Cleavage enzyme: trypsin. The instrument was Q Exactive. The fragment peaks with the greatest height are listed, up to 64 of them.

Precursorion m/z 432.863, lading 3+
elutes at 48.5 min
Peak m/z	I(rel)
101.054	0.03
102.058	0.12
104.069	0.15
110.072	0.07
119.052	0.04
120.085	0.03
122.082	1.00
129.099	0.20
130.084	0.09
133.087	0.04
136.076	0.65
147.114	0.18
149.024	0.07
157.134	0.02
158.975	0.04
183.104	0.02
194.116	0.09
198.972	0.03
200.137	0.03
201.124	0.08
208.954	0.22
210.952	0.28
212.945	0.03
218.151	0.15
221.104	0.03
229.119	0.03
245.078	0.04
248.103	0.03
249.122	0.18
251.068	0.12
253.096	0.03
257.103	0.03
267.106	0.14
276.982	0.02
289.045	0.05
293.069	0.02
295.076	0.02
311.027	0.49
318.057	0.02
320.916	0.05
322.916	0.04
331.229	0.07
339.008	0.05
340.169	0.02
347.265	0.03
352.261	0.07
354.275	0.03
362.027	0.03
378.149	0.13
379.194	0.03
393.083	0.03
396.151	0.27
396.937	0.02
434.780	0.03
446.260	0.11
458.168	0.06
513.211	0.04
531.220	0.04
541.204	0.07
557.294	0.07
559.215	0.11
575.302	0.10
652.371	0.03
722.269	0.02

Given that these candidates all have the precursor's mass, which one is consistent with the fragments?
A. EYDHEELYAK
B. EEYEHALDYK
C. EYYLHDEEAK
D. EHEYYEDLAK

EHEYYEDLAK, choice D. Matched b and y ions stand at 2 for A, 1 for B, 2 for C and 9 for D.

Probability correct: 0.99
Ion assignments: 110.072 is imm H, 130.084 is y_1-NH3, 136.076 is imm Y, 147.114 is y_1, 200.137 is y_2-H2O, 201.124 is y_2-NH3, 218.151 is y_2, 267.106 is b_2, 331.229 is y_3, 396.151 is b_3, 446.260 is y_4, 531.220 is b_8-H2O 2+, 541.204 is b_4-H2O, 557.294 is y_5-H2O, 559.215 is b_4, 575.302 is y_5, 722.269 is b_5